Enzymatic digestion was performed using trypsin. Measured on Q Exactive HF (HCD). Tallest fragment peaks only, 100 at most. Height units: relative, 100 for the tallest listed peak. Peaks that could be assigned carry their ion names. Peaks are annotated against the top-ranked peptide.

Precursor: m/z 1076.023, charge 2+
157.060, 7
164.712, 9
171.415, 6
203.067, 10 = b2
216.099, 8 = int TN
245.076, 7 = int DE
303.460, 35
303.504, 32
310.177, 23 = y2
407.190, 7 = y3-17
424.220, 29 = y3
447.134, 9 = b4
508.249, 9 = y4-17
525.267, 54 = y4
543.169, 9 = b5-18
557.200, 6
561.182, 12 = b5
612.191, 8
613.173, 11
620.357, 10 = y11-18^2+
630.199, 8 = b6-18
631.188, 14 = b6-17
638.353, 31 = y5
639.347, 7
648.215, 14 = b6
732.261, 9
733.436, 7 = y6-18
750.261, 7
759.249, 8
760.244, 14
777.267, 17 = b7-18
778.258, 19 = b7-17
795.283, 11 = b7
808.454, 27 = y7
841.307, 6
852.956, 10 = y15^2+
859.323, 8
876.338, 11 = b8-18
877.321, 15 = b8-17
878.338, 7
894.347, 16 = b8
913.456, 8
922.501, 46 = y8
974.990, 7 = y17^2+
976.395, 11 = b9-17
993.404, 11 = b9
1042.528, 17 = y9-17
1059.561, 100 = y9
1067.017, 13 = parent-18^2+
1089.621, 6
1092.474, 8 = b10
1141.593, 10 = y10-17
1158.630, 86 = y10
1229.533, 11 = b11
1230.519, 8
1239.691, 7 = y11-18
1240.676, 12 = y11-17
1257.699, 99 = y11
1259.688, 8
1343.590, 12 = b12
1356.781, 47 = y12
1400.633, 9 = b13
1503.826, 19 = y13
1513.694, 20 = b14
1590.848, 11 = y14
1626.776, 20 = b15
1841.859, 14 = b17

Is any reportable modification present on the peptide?
No, there is none to report.

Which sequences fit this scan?
#1 SDEDNSFVVVHNGIITNYK: 0.99

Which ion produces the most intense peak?
The peak at m/z 1059.561 comes from y9, that is, the last 9 residues (HNGIITNYK), charge 1+.

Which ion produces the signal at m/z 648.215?
m/z 648.215 is labelled b6, which refers to the first 6 residues (SDEDNS), charge 1+.

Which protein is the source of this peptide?
glutamine--fructose-6-phosphate transaminase (isomerizing) (Gfat2, Q9VAW3), residues 109 to 127.